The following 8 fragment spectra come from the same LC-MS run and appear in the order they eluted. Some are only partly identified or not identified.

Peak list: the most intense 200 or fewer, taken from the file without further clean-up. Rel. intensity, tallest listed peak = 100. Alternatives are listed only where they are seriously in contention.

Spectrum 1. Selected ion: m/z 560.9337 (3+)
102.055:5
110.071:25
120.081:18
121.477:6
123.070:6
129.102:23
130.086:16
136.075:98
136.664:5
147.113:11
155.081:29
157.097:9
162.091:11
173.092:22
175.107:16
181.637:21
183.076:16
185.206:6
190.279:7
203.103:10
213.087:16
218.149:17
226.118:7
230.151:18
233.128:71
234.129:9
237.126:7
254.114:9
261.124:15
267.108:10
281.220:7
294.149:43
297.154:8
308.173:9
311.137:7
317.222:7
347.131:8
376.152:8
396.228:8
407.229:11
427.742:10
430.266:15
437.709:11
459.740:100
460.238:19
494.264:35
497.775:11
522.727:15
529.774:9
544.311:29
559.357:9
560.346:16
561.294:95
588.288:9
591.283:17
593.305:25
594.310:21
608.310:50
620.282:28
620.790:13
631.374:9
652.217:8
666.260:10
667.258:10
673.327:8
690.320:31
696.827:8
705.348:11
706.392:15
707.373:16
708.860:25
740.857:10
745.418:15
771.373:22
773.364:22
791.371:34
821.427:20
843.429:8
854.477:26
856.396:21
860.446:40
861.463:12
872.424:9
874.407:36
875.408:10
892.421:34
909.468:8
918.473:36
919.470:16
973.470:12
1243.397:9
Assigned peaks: 102.055 a1, 110.071 imm. H, 129.102 y1-H2O, 130.086 y1-NH3, 136.075 imm. Y, 147.113 y1, 173.092 a2, 183.076 b2-H2O, 230.151 y2-CH4SO, 254.114 b3-H2O, 294.149 y2, 308.173 GIH internal, 311.137 b4-H2O, 407.229 y3, 430.266 y4-CH4SO, 494.264 y4, 544.311 y5-CH4SO, 588.288 y10-CH4SO^2, 591.283 y5-NH3, 608.310 y5, 620.282 y10^2, 690.320 b7-H2O, 696.827 y12-NH3^2, 705.348 y12^2, 707.373 y6-CH4SO, 708.860 y13-CH4SO^2, 740.857 y13^2, 771.373 y6, 791.371 b8-H2O, 872.424 y7, 892.421 b9-H2O, 909.468 y8-CH4SO, 973.470 y8
Peptide: EAAGIHETTYNSIM[Oxidation]K (prob. 99%)
Mods: oxidation on M14
Formula: C71H113N19O26S
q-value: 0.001

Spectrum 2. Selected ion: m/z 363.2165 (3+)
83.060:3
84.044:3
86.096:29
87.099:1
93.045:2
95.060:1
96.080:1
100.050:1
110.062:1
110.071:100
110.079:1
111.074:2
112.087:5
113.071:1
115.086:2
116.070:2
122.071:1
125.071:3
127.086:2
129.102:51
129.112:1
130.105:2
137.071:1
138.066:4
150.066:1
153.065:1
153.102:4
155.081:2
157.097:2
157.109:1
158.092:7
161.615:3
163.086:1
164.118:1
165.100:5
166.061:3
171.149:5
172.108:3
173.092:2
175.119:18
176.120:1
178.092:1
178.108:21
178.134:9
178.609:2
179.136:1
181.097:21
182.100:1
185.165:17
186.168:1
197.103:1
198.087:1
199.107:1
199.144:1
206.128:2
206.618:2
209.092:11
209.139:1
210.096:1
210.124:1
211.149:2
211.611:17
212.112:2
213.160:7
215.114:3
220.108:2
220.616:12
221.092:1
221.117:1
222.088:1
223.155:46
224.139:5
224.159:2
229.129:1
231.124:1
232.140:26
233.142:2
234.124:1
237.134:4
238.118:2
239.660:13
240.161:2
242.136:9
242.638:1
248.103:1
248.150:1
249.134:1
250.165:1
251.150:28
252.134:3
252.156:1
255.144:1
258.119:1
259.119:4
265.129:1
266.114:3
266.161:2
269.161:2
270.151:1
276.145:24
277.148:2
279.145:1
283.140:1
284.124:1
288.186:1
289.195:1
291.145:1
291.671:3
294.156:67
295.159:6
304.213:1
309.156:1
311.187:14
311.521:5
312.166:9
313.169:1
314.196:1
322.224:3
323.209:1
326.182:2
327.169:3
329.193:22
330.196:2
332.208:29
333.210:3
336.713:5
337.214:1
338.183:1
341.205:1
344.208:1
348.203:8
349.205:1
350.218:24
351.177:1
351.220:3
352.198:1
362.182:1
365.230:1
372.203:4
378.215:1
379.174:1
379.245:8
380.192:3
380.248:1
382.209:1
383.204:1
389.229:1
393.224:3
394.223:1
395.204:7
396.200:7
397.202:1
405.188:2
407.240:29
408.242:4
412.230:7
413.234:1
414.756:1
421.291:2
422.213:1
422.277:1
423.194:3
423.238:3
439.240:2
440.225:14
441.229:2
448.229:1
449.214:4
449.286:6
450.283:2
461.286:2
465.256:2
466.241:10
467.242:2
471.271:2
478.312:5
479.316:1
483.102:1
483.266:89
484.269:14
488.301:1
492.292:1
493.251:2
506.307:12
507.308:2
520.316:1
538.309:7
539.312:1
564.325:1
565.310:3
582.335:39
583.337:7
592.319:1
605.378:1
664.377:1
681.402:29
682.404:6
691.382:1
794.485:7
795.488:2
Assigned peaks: 86.096 imm. L/I, 87.099 imm. L/I 13C, 110.071 imm. H, 111.074 imm. H 13C, 112.087 imm. R-NH3, 127.086 AT[Dehydrated]-CO internal, 129.102 a2, 129.112 imm. R, 130.105 a2 13C, 137.071 AT[Dehydrated]-H2O internal, 153.102 T[Dehydrated]P-CO internal, 155.081 AT[Dehydrated] internal, 157.097 b2, 157.109 y1-H2O, 158.092 y1-NH3, 163.086 T[Dehydrated]P-H2O internal, 165.100 y3^2, 171.149 VV-CO internal, 175.119 y1, 176.120 y1 13C, 181.097 T[Dehydrated]P internal, 182.100 T[Dehydrated]P internal 13C, 185.165 IV-CO internal, 186.168 IV-CO internal 13C, 199.144 VV internal, 206.618 y4^2, 209.139 VH-CO internal, 213.160 IV internal, 215.114 y2-NH3, 220.108 T[Dehydrated]PG-H2O internal, 223.155 HI-CO internal, 224.159 HI-CO internal 13C, 232.140 y2, 233.142 y2 13C, 234.124 AT[Dehydrated]P-H2O internal, 237.134 VH internal, 238.118 T[Dehydrated]PG internal, 242.136 y5^2, 242.638 y5^2 13C, 251.150 HI internal, 252.134 AT[Dehydrated]P internal, 266.161 a3, 276.145 b3-H2O, 277.148 b3-H2O 13C, 291.671 y6^2, 294.156 b3, 295.159 b3 13C, 309.156 AT[Dehydrated]PG internal, 311.187 y9^3, 311.521 y9^3 13C, 312.166 y3-NH3, 313.169 y3-NH3 13C, 329.193 y3, 330.196 y3 13C, 341.205 y7^2, 344.208 y10^3, 350.218 VHI internal, 351.220 VHI internal 13C, 379.245 a4, 380.248 a4 13C, 389.229 b4-H2O, 395.204 y4-NH3, 407.240 b4, 408.242 b4 13C, 412.230 y4, 413.234 y4 13C, 449.286 VHIV internal, 465.256 y5-H2O, 466.241 y5-NH3, 467.242 y5-NH3 13C, 478.312 a5, 479.316 a5 13C, 483.266 y5, 484.269 y5 13C, 488.301 b5-H2O, 506.307 b5, 507.308 b5 13C, 564.325 y6-H2O, 565.310 y6-NH3, 582.335 y6, 583.337 y6 13C, 605.378 b6, 664.377 y7-NH3, 681.402 y7, 682.404 y7 13C, 794.485 y8, 795.488 y8 13C
Peptide: GVHIVVAT[Dehydrated]PGR (prob. 90%)
Mods: dehydration on T8
Formula: C49H82N16O12
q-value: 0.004

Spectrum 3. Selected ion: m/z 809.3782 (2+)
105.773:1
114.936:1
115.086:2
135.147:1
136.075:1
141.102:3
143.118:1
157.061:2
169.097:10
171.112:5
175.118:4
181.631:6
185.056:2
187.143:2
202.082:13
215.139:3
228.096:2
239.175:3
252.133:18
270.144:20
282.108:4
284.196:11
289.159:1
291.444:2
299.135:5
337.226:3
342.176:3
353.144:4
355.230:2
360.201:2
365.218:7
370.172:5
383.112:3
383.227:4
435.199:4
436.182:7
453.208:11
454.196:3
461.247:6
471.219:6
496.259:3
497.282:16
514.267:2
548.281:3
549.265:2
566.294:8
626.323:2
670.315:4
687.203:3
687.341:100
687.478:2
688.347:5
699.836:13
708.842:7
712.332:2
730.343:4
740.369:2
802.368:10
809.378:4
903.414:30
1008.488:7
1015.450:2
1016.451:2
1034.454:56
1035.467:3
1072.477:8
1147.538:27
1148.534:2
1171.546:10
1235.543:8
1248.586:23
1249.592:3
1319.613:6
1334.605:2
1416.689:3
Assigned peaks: 141.102 PA-CO internal, 169.097 PA internal, 175.118 y1, 185.056 b2-NH3, 187.143 TI-CO internal, 202.082 b2, 215.139 TI internal, 252.133 PAT-H2O internal, 270.144 PAT internal, 282.108 b3-NH3, 289.159 y2, 299.135 b3, 342.176 a4, 353.144 b4-NH3, 360.201 y3, 370.172 b4, 383.227 PATI internal, 453.208 b5-H2O, 454.196 b5-NH3, 461.247 y4, 471.219 b5, 514.267 PATIM internal, 566.294 b6-H2O, 670.315 y6-NH3, 687.341 y6, 688.347 y6 13C, 699.836 y13-H2O^2, 708.842 y13^2, 802.368 y7, 809.378 prec^2, 903.414 y8, 1016.451 y9-H2O, 1034.454 y9, 1147.538 y10, 1148.534 y10 13C, 1248.586 y11, 1249.592 y11 13C, 1319.613 y12
Peptide: SNPATIMTDPETANR (prob. 99%)
Mods: none
Formula: C65H108N20O26S
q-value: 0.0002

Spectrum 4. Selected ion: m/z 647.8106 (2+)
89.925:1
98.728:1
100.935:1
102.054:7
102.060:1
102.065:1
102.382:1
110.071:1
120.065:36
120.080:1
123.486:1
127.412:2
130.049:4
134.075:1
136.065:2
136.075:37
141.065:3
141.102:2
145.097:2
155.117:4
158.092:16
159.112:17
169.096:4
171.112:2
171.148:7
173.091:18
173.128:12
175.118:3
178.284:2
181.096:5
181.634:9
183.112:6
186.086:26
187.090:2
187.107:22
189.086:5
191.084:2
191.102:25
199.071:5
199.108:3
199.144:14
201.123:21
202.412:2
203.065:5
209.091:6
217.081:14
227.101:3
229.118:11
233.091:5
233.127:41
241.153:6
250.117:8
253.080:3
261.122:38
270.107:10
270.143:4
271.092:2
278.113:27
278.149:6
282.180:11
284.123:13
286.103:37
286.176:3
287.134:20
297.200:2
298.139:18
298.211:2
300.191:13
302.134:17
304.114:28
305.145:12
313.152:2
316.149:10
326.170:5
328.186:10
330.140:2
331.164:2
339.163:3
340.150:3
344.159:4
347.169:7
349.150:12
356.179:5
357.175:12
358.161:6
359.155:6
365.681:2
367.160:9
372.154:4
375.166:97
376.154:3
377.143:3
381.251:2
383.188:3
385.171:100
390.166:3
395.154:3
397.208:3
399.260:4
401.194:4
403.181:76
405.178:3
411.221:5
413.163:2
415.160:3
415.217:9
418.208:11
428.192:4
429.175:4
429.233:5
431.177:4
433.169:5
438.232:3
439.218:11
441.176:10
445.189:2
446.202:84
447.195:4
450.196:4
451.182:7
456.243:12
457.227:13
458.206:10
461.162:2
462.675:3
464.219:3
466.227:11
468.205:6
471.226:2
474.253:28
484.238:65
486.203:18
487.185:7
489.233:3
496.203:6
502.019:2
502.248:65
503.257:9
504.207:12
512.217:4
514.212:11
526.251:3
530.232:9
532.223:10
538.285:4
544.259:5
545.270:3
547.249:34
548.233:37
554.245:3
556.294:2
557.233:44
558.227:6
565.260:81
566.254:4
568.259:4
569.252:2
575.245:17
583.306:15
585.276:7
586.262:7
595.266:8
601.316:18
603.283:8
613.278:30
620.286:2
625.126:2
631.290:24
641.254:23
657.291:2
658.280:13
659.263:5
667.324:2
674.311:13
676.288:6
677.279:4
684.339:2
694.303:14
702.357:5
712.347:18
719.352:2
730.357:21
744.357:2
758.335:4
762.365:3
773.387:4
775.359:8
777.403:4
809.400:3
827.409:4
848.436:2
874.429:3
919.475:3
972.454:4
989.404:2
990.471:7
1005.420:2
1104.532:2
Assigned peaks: 102.054 y1-H2O, 120.065 y1, 136.075 imm. Y, 158.092 NA-CO internal, 159.112 a2, 169.096 b2-H2O, 171.148 VV-CO internal, 173.091 y2-H2O, 173.128 TV-CO internal, 183.112 TV-H2O internal, 186.086 NA internal, 187.090 NA internal 13C, 187.107 b2, 189.086 DT-CO internal, 191.102 y2, 199.071 DT-H2O internal, 199.108 EP-CO internal, 199.144 VV internal, 201.123 TV internal, 203.065 SD internal, 209.091 EP-H2O internal, 217.081 DT internal, 227.101 EP internal, 229.118 VE internal, 233.127 PY-CO internal, 250.117 YN-CO internal, 261.122 PY internal, 278.113 YN internal, 282.180 TVV-H2O internal, 284.123 b3-H2O, 286.103 SDT-H2O internal, 287.134 y3-H2O, 298.139 DTV-H2O internal, 300.191 TVV internal, 302.134 b3, 304.114 SDT internal, 305.145 y3, 316.149 DTV internal, 326.170 VEP internal, 328.186 VVE internal, 349.150 YNA internal, 372.154 EPY-H2O internal, 375.166 PYN internal, 385.171 b4-H2O, 390.166 EPY internal, 403.181 b4, 415.217 DTVV internal, 429.233 TVVE internal, 446.202 PYNA internal, 450.196 y4-H2O, 451.182 y4-NH3, 468.205 y4, 474.253 a5, 484.238 b5-H2O, 489.233 VEPY internal, 502.248 b5, 504.207 EPYN internal, 547.249 y5-H2O, 548.233 y5-NH3, 565.260 y5, 583.306 b6-H2O, 601.316 b6, 676.288 y6-H2O, 677.279 y6-NH3, 694.303 y6, 712.347 b7-H2O, 730.357 b7, 775.359 y7-H2O, 809.400 b8-H2O, 827.409 b8, 874.429 y8-H2O, 990.471 b9
Peptide: VSDTVVEPYNAT (prob. 99%)
Mods: none
Formula: C56H87N13O22
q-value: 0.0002

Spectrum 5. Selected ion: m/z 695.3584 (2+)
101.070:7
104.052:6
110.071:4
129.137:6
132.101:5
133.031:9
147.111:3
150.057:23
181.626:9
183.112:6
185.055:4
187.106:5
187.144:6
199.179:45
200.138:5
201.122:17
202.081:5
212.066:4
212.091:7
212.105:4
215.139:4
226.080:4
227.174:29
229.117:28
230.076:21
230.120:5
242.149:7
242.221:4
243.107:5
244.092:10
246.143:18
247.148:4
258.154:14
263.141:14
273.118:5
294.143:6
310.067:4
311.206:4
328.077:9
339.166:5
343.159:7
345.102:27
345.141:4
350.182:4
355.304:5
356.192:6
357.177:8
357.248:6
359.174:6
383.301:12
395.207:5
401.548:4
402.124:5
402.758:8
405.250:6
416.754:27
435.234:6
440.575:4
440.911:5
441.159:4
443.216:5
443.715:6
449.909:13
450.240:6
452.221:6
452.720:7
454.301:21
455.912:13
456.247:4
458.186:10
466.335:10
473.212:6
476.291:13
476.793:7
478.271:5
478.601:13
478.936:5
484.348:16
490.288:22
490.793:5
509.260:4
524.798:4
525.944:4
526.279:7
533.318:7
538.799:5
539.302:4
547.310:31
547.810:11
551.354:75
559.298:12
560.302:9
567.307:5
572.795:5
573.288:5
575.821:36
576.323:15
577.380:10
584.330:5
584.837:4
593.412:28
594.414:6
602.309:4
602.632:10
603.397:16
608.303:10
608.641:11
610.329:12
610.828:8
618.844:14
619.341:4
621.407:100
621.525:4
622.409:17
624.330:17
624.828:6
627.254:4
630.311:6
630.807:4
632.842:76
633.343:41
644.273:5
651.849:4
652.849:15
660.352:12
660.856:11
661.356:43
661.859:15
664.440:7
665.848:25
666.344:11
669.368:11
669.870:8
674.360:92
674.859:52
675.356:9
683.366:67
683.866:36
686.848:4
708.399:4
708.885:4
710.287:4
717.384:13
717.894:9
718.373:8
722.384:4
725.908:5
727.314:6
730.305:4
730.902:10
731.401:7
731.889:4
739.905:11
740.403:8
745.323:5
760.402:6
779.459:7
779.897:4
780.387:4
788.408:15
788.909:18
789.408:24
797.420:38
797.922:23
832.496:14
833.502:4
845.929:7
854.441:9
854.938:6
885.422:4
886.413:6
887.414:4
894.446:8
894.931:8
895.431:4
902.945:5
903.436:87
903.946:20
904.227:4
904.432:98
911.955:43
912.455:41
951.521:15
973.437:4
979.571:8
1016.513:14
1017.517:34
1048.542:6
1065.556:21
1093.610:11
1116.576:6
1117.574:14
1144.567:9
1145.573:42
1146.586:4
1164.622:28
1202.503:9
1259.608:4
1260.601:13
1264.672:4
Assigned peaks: 101.070 imm. Q, 132.101 y1, 229.117 y2-NH3, 230.120 y2-NH3 13C, 246.143 y2, 247.148 y2 13C, 258.154 b2, 350.182 b7-H2O^2, 356.192 y3-H2O, 357.177 y3-NH3, 395.207 b4-NH3, 443.216 b9-H2O^2, 443.715 b9-NH3^2, 452.221 b9^2, 559.298 b5, 560.302 b5 13C, 572.795 b11^2, 602.309 y5, 660.352 b6, 686.848 prec-NH3^2, 788.408 b8, 885.422 b9-H2O, 886.413 b9-NH3, 887.414 b9-NH3 13C, 903.436 b9, 904.432 b9 13C, 1016.513 b10, 1017.517 y10-H2O, 1116.576 a11, 1144.567 b11
Peptide: RTPGFTGADLQNL (prob. 85%)
Mods: none
Formula: C60H96N18O20
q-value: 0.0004

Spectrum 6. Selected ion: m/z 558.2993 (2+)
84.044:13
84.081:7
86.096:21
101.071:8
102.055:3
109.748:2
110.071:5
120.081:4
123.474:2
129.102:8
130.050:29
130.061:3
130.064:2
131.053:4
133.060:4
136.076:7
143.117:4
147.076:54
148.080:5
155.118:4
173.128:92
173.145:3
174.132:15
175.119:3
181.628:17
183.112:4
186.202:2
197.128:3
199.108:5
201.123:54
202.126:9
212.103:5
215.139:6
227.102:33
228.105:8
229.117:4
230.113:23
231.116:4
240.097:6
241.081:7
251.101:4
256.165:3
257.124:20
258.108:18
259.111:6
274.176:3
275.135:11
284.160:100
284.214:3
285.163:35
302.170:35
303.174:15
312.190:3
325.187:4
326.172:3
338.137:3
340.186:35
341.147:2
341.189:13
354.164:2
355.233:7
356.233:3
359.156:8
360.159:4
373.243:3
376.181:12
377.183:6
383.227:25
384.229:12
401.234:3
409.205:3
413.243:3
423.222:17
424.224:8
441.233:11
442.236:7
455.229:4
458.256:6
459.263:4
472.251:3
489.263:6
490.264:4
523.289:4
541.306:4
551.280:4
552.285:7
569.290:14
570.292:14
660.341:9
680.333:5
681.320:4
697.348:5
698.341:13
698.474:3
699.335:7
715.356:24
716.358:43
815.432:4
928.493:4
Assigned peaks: 84.044 imm. E-H2O, 86.096 imm. L/I, 101.071 imm. Q, 102.055 imm. E, 130.050 y1-NH3, 131.053 y1-NH3 13C, 147.076 y1, 148.080 y1 13C, 173.128 a2, 174.132 a2 13C, 183.112 b2-H2O, 197.128 VP internal, 199.108 PE-CO internal, 201.123 b2, 202.126 b2 13C, 212.103 TQ-H2O internal, 215.139 LT internal, 227.102 PE internal, 228.105 PE internal 13C, 230.113 TQ internal, 231.116 TQ internal 13C, 257.124 y2-H2O, 258.108 y2-NH3, 259.111 y2-NH3 13C, 274.176 a3, 275.135 y2, 284.160 b3-H2O, 285.163 b3-H2O 13C, 302.170 b3, 303.174 b3 13C, 326.172 VPE internal, 340.186 PEL internal, 341.189 PEL internal 13C, 359.156 y3-NH3, 360.159 y3-NH3 13C, 373.243 a4, 376.181 y3, 377.183 y3 13C, 383.227 b4-H2O, 384.229 b4-H2O 13C, 401.234 b4, 441.233 PELT internal, 489.263 y4, 490.264 y4 13C, 569.290 PELTQ internal, 697.348 y6-H2O, 698.341 y6-NH3, 715.356 y6
Peptide: SLTVPELTQQ (prob. 99%)
Mods: none
Formula: C48H82N12O18
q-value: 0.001

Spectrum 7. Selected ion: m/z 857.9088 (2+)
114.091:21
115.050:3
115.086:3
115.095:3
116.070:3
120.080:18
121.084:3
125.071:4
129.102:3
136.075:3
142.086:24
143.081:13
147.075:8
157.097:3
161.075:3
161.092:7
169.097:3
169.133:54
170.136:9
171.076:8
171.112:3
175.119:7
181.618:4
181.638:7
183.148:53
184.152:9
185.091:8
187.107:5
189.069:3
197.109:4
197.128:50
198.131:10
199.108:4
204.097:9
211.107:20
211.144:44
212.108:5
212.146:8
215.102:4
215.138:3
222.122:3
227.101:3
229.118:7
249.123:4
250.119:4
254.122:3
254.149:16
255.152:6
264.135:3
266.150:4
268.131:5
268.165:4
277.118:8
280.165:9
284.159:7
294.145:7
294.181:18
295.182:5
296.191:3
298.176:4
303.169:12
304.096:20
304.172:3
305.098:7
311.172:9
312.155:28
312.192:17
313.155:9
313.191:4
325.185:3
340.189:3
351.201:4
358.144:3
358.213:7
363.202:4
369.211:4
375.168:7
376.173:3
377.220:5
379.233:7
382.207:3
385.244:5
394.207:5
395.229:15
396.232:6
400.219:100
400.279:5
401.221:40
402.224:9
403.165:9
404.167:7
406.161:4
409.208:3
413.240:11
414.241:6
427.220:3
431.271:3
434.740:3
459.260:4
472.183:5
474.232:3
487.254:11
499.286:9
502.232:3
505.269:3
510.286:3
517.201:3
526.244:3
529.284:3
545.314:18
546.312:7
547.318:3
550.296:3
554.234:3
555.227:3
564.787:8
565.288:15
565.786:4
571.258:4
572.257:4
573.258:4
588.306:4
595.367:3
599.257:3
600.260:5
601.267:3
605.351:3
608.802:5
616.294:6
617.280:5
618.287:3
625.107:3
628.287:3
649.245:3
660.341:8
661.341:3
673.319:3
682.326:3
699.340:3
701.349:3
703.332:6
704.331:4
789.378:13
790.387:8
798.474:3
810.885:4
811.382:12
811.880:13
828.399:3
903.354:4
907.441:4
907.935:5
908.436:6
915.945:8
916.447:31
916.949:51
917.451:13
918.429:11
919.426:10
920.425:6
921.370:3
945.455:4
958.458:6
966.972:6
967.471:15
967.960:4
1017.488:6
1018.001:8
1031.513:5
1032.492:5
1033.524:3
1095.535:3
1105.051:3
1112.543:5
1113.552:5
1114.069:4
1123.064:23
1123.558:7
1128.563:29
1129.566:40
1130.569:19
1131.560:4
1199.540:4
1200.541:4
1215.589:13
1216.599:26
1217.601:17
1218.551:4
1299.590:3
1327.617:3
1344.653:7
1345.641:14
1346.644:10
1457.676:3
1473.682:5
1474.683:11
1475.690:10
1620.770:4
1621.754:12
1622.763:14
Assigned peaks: 147.075 y2, 161.075 a2, 189.069 b2, 204.097 y3, 303.169 y4, 304.096 b3, 304.172 y4 13C, 305.098 b3 13C, 375.168 a4, 376.173 a4 13C, 400.219 y5, 401.221 y5 13C, 402.224 y5 13C2, 403.165 b4, 499.286 y6, 502.232 b5
Peptide: GMDVVDMGNPLSVPVGGA (prob. 70%)

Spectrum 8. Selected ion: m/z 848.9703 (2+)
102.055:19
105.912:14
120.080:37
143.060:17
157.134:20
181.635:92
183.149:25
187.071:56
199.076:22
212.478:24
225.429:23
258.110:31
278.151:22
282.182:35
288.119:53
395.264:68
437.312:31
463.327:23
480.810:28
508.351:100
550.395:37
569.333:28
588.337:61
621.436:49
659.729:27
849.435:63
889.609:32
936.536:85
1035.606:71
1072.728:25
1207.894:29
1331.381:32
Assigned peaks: 102.055 y1-H2O, 258.110 GEA internal, 282.182 b3, 288.119 TGE internal, 395.264 b4, 437.312 PLLI internal, 508.351 b5, 550.395 PLLII internal, 621.436 b6, 936.536 b9, 1035.606 b10
Peptide: APLLIIAEDVTGEALAT (prob. 90%)
Mods: none
Formula: C76H129N17O26
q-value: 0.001

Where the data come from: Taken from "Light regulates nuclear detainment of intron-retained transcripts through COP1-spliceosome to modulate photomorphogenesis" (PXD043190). The sample was taken from Arabidopsis thaliana. Sample conditions: genotype: DCS2 overexpression (YFP tag); treatment: immunoprecipitation bait DCS2 (YFP tag). Protease used: trypsin. Fragmentation: HCD; instrument: Orbitrap Fusion.